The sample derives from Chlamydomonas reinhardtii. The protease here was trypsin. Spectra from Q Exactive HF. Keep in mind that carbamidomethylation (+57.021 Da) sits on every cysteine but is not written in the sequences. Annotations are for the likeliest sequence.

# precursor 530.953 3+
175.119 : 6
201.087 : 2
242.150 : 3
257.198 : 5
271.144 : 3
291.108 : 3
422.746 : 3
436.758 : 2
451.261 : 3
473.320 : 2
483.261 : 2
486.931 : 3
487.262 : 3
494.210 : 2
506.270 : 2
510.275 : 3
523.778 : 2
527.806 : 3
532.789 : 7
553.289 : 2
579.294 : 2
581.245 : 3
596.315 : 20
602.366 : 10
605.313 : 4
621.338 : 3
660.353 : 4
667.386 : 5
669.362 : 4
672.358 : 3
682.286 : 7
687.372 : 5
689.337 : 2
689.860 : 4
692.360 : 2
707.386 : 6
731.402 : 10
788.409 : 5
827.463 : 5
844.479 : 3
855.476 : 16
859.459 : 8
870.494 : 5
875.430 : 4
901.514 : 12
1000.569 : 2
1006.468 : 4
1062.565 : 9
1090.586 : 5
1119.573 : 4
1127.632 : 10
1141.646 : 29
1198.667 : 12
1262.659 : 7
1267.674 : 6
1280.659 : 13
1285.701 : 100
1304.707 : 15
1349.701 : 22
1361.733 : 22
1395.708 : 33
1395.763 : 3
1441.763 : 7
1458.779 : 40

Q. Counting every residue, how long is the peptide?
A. 14 residues in total.

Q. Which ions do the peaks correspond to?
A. 175.119 = y1, 242.150 = b2, 436.758 = y7 2+, 483.261 = b5-H2O, 506.270 = y4, 510.275 = y8 2+, 596.315 = y10 2+, 855.476 = y7-NH3, 1090.586 = y9, 1127.632 = y10-CH4SO, 1198.667 = y11-CH4SO, 1262.659 = y11, 1285.701 = y12-CH4SO, 1349.701 = y12

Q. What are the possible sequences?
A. LQSATAM[Oxidation]PLRPAYR
Probability correct: 0.99
Other contenders: none

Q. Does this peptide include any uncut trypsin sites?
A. None were missed.

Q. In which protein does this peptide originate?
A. indole-3-glycerol-phosphate synthase (CHLRE_13g575800v5, A0A2K3D004), residues 49 to 62.

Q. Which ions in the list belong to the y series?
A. y1, y4, y7, y8, y9, y10, y11 and y12.